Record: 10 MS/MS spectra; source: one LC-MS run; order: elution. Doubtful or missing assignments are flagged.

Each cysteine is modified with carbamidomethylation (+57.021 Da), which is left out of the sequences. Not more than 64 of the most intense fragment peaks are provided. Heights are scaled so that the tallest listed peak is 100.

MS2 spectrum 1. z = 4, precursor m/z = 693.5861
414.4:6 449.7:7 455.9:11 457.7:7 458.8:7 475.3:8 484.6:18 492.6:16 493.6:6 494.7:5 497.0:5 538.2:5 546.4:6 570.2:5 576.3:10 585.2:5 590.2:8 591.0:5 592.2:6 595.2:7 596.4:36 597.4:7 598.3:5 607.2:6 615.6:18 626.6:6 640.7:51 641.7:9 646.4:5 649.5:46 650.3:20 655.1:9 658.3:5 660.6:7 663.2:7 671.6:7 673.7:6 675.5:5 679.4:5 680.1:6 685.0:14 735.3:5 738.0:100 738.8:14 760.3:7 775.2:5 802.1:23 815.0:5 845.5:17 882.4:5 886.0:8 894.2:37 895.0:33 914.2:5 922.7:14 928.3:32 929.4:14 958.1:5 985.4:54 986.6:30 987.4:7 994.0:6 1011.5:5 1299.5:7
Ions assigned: none
Match: unidentified
Precursor neutral mass: 2770.315 Da

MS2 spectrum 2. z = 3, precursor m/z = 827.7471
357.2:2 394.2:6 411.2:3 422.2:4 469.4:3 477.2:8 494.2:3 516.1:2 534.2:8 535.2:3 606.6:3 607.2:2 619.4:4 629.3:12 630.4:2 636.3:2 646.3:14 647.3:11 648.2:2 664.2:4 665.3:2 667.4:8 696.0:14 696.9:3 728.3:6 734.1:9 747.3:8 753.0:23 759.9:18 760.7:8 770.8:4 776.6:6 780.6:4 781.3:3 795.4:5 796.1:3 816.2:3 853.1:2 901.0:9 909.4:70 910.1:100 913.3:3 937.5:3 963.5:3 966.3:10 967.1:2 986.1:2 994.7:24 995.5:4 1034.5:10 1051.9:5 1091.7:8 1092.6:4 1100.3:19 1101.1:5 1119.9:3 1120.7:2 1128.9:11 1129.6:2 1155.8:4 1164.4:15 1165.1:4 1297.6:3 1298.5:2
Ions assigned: b(6)-NH3 (477.2), b(6) (494.2), b(7)-NH3 or y(11)^2+ (534.2), b(8)-H2O (646.3), y(15)^2+ (696.0), y(23)^3+ (734.1), y(24)^3+ (753.0), y(16)^2+ (759.9), y(19)^2+ (909.4), y(10) (937.5), b(11) (963.5), y(20)^2+ (966.3), y(21)^2+ (994.7), y(23)^2+ (1100.3), y(24)^2+ (1128.9), y(25)^2+ (1164.4)
Match: GPAGPNGIP(+15.99)GEKGPP(+15.99)GERGGP(+15.99)GPAGPR
Est. probability: 60%
Competing matches: none found
Precursor neutral mass: 2480.219 Da

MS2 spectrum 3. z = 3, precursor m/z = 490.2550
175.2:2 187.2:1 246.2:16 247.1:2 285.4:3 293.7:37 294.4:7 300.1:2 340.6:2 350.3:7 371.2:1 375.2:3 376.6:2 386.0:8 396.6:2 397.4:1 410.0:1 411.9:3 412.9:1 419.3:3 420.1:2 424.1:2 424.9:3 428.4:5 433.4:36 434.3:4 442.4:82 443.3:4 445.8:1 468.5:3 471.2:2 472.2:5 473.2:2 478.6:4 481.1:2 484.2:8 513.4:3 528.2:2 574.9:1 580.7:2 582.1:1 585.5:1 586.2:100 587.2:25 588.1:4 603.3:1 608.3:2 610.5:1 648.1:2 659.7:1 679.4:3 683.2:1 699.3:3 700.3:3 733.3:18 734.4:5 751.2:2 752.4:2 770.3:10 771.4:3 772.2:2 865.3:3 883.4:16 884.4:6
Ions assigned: y(1) (175.2), y(5)^2+ (293.7), y(6)^2+ (350.3), y(3) (375.2), b(8)^2+ (386.0), b(9)-H2O^2+ (433.4), b(9)^2+ (442.4), y(4)-NH3 (472.2), b(5) (513.4), y(5) (586.2), y(5) isotope (587.2), y(6) (699.3), b(8) (770.3), b(8) isotope (771.4), b(9) (883.4), b(9) isotope (884.4)
Match: GLRGEP(+15.99)GSLPNAER
Est. probability: 40%
Competing matches: none found
Precursor neutral mass: 1467.743 Da

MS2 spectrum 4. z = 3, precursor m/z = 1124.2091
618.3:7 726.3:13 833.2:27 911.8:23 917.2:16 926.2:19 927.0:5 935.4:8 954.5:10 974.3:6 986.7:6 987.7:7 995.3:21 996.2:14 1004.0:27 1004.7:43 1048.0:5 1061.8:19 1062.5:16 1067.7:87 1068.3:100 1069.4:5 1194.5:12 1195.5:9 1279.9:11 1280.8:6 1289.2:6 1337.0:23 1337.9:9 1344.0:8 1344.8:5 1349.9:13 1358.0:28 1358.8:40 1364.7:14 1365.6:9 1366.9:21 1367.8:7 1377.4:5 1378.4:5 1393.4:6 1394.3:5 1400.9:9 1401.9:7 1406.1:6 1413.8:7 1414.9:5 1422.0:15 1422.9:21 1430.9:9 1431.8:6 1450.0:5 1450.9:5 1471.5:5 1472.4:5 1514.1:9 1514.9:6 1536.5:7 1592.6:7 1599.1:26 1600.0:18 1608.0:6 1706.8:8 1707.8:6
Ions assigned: y(6) (618.3), y(19)^2+ (833.2), y(31)^3+ (911.8), y(21)^2+ (926.2), y(33)^3+ (954.5), y(22)^2+ (1004.0), y(23)^2+ (1061.8), y(37)^3+ (1067.7), b(17) (1364.7), b(17) isotope (1365.6), y(31)^2+ (1366.9), b(33)^2+ (1377.4), y(33)^2+ (1430.9), b(38)^2+ (1599.1), b(20) (1706.8), b(20) isotope (1707.8)
Match: GIP(+15.99)GAVGAP(+15.99)GPAGASGDRGEAGAAGPSGPAGPRGSP(+15.99)GER
Est. probability: 30%
Competing matches: none found
Precursor neutral mass: 3369.605 Da

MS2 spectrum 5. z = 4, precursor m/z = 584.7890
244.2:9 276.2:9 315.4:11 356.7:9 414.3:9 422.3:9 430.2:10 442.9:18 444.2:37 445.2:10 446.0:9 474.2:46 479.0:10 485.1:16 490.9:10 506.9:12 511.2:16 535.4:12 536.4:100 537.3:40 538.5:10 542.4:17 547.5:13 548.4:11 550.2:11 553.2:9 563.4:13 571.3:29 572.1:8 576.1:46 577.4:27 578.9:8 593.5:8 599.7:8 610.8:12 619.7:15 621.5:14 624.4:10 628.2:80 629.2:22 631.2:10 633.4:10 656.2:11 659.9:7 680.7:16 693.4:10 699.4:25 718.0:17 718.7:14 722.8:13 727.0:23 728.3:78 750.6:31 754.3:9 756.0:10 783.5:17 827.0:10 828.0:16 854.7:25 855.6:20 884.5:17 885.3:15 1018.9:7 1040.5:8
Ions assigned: none
Match: no confident match
Precursor neutral mass: 2335.127 Da

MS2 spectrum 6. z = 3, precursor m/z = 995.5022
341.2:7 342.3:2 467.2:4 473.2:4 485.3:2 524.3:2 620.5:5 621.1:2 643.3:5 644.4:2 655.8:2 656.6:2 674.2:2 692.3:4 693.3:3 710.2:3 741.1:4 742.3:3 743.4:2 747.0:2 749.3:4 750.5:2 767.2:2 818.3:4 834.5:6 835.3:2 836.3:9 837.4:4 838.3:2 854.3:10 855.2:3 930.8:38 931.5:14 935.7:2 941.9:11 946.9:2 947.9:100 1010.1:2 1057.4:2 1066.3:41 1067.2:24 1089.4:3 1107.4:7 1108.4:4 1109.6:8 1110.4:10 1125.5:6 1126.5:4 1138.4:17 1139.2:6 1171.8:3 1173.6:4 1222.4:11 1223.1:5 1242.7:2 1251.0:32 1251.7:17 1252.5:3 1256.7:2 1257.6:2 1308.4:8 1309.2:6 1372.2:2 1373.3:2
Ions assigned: b(6)-H2O (467.2), y(4) (473.2), b(6) (485.3), y(6) (643.3), y(6) isotope (644.4), b(9)-H2O (692.3), b(9) (710.2), y(15)^2+ (741.1), b(10)-H2O (749.3), b(10)-H2O isotope (750.5), b(11)-H2O (836.3), b(11)-H2O isotope (837.4), b(11) (854.3), b(11) isotope (855.2), y(19)^2+ (930.8), y(31)-NH3^3+ or y(31)-H2O^3+ (941.9), y(31)^3+ (947.9), y(22)^2+ (1066.3), b(14)-H2O (1107.4), b(14)-H2O isotope (1108.4), y(23)^2+ (1109.6), b(14) (1125.5), b(14) isotope (1126.5), y(24)^2+ (1138.4), b(27)^2+ (1171.8), y(25)^2+ (1173.6), b(15) or y(26)^2+ (1222.4), y(27)^2+ (1251.0), y(28)^2+ (1308.4)
Match: GSPGADGPAGSP(+15.99)GTPGPQGIAGQRGVVGLP(+15.99)GQR
Est. probability: 40%
Competing matches: none found
Precursor neutral mass: 2983.485 Da

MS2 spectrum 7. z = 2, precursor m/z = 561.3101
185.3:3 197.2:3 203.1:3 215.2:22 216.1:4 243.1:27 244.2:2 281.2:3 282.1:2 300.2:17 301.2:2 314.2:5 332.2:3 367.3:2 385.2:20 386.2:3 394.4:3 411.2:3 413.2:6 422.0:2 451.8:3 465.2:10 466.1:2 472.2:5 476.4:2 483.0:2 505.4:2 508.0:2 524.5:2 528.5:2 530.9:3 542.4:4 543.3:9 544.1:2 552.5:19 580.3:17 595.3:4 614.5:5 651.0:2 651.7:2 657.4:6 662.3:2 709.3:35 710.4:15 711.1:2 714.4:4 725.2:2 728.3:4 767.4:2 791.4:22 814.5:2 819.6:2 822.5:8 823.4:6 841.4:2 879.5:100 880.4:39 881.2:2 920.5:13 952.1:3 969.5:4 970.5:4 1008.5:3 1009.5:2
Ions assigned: a(2) (215.2), b(2) (243.1), y(2) (281.2), b(3) (300.2), a(4) (385.2), y(3) (394.4), b(4) (413.2), y(4) (465.2), y(4) isotope (466.1), b(5) (542.4), p-H2O^2+ (552.5), y(5) (580.3), b(6) (657.4), y(6) (709.3), b(7) (728.3), y(7) (822.5), b(8) (841.4), y(8) (879.5), y(8) isotope (880.4), b(9) (969.5), y(9) (1008.5)
Match: LEGLEDALQK(+6.02)
Est. probability: 99%
Competing matches: none found
Theoretical neutral mass: 1120.6071 Da
Precursor neutral mass: 1120.606 Da
Residues whose order the peaks leave open: none

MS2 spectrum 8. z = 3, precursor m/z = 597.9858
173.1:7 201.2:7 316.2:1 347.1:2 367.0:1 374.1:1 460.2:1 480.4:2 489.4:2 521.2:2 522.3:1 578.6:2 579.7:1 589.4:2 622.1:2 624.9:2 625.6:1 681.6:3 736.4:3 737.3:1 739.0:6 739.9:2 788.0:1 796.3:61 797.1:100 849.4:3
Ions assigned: a(2) (173.1), b(2) (201.2), y(11)^2+ (681.6), y(12)^2+ (739.0), y(13)^2+ (796.3)
Match: SIDDLEDELYAQK(+6.02)LK(+6.02)
Est. probability: 85%
Competing matches: none found
Theoretical neutral mass: 1790.9341 Da
Precursor neutral mass: 1790.936 Da
Residues whose order the peaks leave open: S1-I2, L5-K15

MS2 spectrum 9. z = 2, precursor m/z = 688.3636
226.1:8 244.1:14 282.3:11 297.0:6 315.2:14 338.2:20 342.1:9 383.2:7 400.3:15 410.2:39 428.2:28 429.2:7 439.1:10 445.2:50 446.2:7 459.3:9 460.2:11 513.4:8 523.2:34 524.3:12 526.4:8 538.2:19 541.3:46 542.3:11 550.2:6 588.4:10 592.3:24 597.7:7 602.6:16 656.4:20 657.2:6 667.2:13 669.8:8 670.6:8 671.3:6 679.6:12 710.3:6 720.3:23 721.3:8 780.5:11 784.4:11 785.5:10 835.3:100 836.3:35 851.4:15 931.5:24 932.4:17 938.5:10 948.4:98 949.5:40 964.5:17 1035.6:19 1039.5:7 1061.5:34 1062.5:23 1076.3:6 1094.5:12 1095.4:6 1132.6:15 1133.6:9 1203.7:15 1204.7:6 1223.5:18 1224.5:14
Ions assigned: b(3)-H2O (226.1), b(3) (244.1), b(4)-H2O (297.0), b(4) (315.2), a(5) (400.3), b(5)-H2O (410.2), b(5) (428.2), b(5) isotope (429.2), y(3) (445.2), y(3) isotope (446.2), b(6)-H2O (523.2), b(6)-H2O isotope (524.3), b(6) (541.3), b(6) isotope (542.3), y(4) (592.3), y(10)^2+ (602.6), b(7) (656.4), p-H2O^2+ (679.6), y(5) (720.3), y(5) isotope (721.3), b(8) (784.4), y(6) (835.3), y(6) isotope (836.3), b(9) (931.5), b(9) isotope (932.4), y(7) (948.4), y(7) isotope (949.5), y(8) (1061.5), y(8) isotope (1062.5), b(10) (1094.5), b(10) isotope (1095.4), y(9) (1132.6), y(9) isotope (1133.6), y(10) (1203.7), y(10) isotope (1204.7), b(11) (1223.5), b(11) isotope (1224.5)
Match: TAAALLDQFYEK(+6.02)
Est. probability: 99%
Competing matches: none found
Theoretical neutral mass: 1374.7127 Da
Precursor neutral mass: 1374.713 Da
Residues whose order the peaks leave open: T1-A2

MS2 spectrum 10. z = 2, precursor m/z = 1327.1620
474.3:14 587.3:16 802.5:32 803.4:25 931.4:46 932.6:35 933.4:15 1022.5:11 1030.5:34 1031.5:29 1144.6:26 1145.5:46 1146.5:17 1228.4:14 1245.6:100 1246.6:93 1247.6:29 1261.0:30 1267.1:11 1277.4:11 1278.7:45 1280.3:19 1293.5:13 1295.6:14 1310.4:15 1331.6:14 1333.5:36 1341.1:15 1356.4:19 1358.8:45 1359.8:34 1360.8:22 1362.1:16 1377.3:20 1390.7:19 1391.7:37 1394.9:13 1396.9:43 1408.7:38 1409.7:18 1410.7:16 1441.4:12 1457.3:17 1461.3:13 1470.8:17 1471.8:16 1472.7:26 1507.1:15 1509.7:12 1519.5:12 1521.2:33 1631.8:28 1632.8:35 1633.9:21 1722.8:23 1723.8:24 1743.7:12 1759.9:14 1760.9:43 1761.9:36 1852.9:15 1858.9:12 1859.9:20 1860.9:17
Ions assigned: y(4) (474.3), y(5) (587.3), y(7) (802.5), y(8) (931.4), y(8) isotope (932.6), b(9) (1022.5), y(9) (1030.5), y(10) (1144.6), y(11) (1245.6), y(11) isotope (1246.6), b(11) (1295.6), y(12) (1358.8), y(12) isotope (1359.8), b(12)-H2O (1390.7), b(12) (1408.7), b(12) isotope (1409.7), y(13) (1471.8), b(13) (1509.7), y(14) (1631.8), b(15) (1722.8), b(15) isotope (1723.8), y(15) (1760.9), y(15) isotope (1761.9), y(16) (1859.9), y(16) isotope (1860.9)
Match: YSSQLSQVQ(+0.98)CLITNVESQLGEIR
Est. probability: 80%
Competing matches: YSSQLSQ(+0.98)VQCLITNVESQLGEIR - 10%; YSSQ(+0.98)LSQVQCLITNVESQLGEIR - 10%
Localization is not certain.
Precursor neutral mass: 2652.309 Da

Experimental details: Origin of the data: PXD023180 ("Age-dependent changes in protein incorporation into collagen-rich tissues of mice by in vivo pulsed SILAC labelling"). Organism of origin: Mus musculus. Recorded for this sample: treatment: pulsed SILAC heavy lysine diet. enzyme=trypsin. Ions fragmented via CID. Low-resolution MS/MS; allow 0.5 m/z on fragment masses.